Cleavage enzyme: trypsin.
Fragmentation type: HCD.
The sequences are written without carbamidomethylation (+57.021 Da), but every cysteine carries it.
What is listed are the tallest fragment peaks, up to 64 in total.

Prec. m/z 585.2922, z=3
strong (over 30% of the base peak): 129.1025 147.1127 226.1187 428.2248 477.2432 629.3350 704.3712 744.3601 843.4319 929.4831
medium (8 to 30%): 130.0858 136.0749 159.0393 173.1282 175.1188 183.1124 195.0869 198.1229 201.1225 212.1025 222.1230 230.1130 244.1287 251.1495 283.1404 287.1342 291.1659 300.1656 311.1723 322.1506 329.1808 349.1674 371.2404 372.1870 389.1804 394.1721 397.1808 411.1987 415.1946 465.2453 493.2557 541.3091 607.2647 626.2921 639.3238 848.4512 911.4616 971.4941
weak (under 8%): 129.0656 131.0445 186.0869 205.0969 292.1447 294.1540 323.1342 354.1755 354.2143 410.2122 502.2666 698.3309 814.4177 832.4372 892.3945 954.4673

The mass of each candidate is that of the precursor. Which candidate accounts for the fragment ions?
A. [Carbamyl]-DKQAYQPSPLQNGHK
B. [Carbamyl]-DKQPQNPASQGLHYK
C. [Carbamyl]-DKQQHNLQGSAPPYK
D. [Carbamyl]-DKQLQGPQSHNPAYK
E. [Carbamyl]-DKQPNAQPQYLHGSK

(E)

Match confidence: 99%
Assignments:
mz,ion
129.1025,y1-H2O
130.0858,y1-NH3
131.0445,a1
136.0749,immonium Y
147.1127,y1
159.0393,b1
283.1404,PNA internal
287.1342,b2
291.1659,y3
349.1674,b6++
354.1755,QPQ internal
354.2143,KQP internal
389.1804,PQY internal
397.1808,b3-H2O
410.2122,y4-H2O
411.1987,y4-NH3
415.1946,b3
428.2248,y4
465.2453,y8++
502.2666,PQYL internal
541.3091,y5
626.2921,b5
639.3238,PQYLH internal
704.3712,y6
814.4177,y7-H2O
832.4372,y7
929.4831,y8